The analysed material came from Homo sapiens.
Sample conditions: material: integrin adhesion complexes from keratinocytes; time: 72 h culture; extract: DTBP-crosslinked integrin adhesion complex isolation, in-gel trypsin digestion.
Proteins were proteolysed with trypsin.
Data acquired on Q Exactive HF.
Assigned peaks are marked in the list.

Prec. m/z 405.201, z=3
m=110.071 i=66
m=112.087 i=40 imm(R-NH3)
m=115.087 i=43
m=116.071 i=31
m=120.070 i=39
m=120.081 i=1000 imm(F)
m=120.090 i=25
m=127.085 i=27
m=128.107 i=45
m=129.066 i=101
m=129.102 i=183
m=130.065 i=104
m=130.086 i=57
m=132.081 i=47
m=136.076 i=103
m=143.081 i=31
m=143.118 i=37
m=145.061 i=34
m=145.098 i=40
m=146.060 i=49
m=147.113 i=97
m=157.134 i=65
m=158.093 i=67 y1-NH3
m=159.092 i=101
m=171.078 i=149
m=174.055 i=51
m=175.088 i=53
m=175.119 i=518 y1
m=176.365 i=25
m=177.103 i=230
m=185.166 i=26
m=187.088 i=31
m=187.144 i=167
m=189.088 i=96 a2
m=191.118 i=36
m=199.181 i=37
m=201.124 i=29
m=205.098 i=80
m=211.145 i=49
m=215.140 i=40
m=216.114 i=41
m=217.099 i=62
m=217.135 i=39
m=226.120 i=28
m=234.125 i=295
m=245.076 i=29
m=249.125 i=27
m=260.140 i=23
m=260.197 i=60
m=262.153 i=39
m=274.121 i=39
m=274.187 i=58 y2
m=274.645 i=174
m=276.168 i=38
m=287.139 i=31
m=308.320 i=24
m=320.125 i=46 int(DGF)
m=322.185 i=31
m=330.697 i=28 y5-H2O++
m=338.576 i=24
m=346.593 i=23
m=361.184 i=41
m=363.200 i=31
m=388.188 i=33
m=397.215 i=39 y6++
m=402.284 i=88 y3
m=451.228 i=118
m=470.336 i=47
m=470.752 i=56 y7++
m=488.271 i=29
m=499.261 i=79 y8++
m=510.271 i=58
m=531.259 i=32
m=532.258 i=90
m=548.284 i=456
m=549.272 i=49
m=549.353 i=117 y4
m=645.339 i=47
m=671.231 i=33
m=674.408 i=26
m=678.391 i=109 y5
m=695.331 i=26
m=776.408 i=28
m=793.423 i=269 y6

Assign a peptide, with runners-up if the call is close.
- TDGFDEFKVR | 0.99

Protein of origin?
Protein PML (PML, P29590), residues 373 to 382.

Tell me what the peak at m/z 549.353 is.
m/z 549.353 is labelled y4, which refers to the last 4 residues (FKVR), charge 1+.